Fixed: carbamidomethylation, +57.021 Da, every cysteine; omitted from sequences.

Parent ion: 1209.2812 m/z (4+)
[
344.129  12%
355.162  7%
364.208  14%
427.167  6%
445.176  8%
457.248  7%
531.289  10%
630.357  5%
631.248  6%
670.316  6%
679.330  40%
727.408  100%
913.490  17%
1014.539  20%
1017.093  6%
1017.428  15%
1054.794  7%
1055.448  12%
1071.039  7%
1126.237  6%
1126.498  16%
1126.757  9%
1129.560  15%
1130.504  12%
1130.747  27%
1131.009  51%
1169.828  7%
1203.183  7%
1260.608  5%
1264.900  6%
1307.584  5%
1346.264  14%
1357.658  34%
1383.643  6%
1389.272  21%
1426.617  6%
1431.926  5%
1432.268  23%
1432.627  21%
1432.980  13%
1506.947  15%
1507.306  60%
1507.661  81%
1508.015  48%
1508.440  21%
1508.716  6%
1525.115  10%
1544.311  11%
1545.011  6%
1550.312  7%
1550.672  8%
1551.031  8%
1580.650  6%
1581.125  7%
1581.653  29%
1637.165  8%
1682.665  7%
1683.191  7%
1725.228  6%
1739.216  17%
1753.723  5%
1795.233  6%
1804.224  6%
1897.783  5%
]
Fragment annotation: y6 = 727.408; y11++ = 679.330; y11 = 1357.658; y37++++ iso1 = 1130.747; y8 = 1014.539; b29++ = 1739.216; y7 = 913.490; y9 = 1129.560; y6++ = 364.208; internal-PMD = 344.129; y37++++ = 1130.504; y4 = 531.289; internal-PMDT = 445.176; y18++ = 1071.039; y7++ = 457.248; internal-EPQ = 355.162; y10 = 1260.608; y5 = 630.357; y32+++ = 1307.584; b15-NH3 = 1753.723
Assignment: SVEPQEEDEVEEDRVEEEYEEDRWEAAGLPMDTWPVLQDR, good
Chemical formula: C206H305N53O80S
Calculated monoisotopic mass: 4833.1148 Da
Mass error: -3.9 ppm
Matched intensity: 37%
From protein: Protein deacetylase HDAC6 (Hdac6, A0A8C2LUI2)
Observed mass: 4833.096 Da

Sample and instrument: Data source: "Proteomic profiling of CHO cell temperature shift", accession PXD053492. Organism of origin: Cricetulus griseus. Conditions of this sample: strain: CHO-K1 (monoclonal antibody producing); material: cells; medium: SFM-II; treatment: 37 °C (no shift). The digesting enzyme was trypsin. The instrument was Orbitrap Eclipse, and the fragmentation method was HCD.